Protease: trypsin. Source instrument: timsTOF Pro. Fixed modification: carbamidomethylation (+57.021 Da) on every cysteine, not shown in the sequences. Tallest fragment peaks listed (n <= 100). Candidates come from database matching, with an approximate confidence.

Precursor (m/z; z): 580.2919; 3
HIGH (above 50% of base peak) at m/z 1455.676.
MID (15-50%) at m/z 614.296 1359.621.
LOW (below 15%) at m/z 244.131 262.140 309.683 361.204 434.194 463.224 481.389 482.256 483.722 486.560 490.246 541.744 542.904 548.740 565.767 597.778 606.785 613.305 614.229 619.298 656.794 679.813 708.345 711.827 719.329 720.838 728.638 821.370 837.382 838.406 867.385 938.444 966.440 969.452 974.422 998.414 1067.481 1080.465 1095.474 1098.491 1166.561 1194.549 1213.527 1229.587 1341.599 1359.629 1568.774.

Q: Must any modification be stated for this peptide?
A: No reportable modification.

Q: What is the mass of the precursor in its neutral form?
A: 1737.854 Da, from (m/z − 1.00728) × 3.

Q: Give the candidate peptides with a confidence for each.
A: GLLPMPRPEEEEVDK (99%)

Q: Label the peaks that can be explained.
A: 244.131 (y2-18) | 262.140 (y2) | 361.204 (y3) | 482.256 (internal PMPR) | 490.246 (y4) | 565.767 (y9^2) | 614.229 (internal PEEEE) | 614.296 (y10^2) | 619.298 (y5) | 679.813 (y11^2) | 708.345 (internal PMPRPE) | 719.329 (y12-18^2) | 974.422 (y8) | 1341.599 (y11-17) | 1455.676 (y12) | 1568.774 (y13)

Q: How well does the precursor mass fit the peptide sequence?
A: Taking 580.2942 as the calculated m/z, the error equals -3.9 ppm.

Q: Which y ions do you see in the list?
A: y2, y3, y4, y5, y8, y9, y10, y11, y12 and y13.

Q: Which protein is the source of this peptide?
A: Cystein proteinase inhibitor protein salarin (salarin, Q70SU8, Salmo salar), residues 97 to 111.

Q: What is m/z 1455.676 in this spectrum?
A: What appears at m/z 1455.676 is y12, namely the last 12 residues (PMPRPEEEEVDK), charge 1+.